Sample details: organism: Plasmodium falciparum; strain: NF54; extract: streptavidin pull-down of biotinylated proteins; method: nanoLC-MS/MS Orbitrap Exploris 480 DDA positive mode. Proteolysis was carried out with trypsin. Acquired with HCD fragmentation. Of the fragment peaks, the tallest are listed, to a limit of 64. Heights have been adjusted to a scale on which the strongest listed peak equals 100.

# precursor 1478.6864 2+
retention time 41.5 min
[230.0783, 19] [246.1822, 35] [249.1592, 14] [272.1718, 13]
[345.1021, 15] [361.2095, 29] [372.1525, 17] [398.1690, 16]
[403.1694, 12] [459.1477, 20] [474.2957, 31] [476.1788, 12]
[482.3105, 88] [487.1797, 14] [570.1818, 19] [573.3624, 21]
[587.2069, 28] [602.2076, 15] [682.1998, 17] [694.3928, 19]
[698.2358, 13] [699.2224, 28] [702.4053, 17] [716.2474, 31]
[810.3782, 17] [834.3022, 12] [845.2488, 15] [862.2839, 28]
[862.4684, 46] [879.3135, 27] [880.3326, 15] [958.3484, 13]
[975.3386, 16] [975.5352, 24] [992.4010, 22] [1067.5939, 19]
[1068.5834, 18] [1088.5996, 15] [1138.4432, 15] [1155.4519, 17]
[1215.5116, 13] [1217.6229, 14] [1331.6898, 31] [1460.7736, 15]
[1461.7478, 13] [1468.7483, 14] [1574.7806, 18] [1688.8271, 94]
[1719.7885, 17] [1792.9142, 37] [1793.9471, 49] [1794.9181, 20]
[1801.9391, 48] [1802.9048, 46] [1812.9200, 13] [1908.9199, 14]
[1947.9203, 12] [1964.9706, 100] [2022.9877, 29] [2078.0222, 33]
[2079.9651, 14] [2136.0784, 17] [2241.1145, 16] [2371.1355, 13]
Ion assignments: 246.1822 [y2], 361.2095 [y3], 474.2957 [y4], 573.3624 [y5], 702.4053 [y6], 975.5352 [y8], 1088.5996 [y9], 1331.6898 [y11], 1574.7806 [y13], 1688.8271 [y14], 1964.9706 [y16], 2241.1145 [y18], 230.0783 [b2], 345.1021 [b3], 459.1477 [b4], 587.2069 [b5], 716.2474 [b6], 879.3135 [b7], 992.4010 [b8], 1155.4519 [b9], 1947.9203 [y16-NH3], 570.1818 [b5-NH3], 698.2358 [b6-H2O], 699.2224 [b6-NH3], 862.2839 [b7-NH3], 1138.4432 [b9-NH3], 372.1525 [NQE internal], 487.1797 [DNQE internal]
Matches: {"NDDNQEYIYINNENELLC[Carbamidomethyl]EVIDVK": "99%"}
Elemental formula: C126H194N32O48S
Calculated mass: 2955.3444 Da
Error: +4.7 ppm
Stretches of unproven order: N1-D2, N12-E13, N14-E15, L17-C18, V23-K24
Likely co-fragmented peptide: YFPDANLINDPNLNEGTPYLPDPLPR [z=2] - 272.1718 [y2], 482.3105 [y4], 694.3928 [y6], 1067.5939 [y9], 1468.7483 [y13]